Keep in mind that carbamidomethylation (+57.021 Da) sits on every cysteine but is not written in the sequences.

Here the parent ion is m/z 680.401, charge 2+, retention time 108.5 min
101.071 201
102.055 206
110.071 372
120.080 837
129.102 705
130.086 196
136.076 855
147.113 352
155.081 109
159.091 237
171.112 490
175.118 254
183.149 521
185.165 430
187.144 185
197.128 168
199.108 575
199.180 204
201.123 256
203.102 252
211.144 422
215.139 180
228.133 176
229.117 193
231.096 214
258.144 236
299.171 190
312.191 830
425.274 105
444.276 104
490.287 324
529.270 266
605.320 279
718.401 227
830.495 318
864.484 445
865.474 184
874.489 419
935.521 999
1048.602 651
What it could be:
  TPIIAGGLFTIEK | confident, 99%
Mods: none
Calculated mass: 1358.7810 Da
Share of listed intensity explained: 62%
Bonds covered: 6 of 12
Source protein: Polypeptide N-acetylgalactosaminyltransferase (MEDL_2919, A0A8S3PXW3)
Organism: Mytilus edulis
Precursor neutral mass: 1358.787 Da
Order not fixed by the main ion series: T1-P2, G6-F9, T10-E12
Fragment annotation: Imm-E = 102.055, Imm-F = 120.080, y1-18 = 129.102, y1-17 = 130.086, y1 = 147.113, a2 = 171.112, PI-28 internal = 183.149, TI-28 internal = 187.144, TI-18 internal = 197.128, b2 = 199.108, PI internal = 211.144, TI internal = 215.139, GGL internal = 228.133, y2-18 = 258.144, IAGG internal = 299.171, b3 = 312.191, b4 = 425.274, y4 = 490.287, y8 = 864.484, y9 = 935.521, y10 = 1048.602

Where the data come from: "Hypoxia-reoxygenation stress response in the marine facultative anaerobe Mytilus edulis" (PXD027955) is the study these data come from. The sample comes from Mytilus edulis. Sample conditions: material: digestive gland mitochondria; extract: phosphoprotein enrichment; treatment: normoxic control. Peptides were produced with trypsin as the protease. Spectra were acquired on Q Exactive.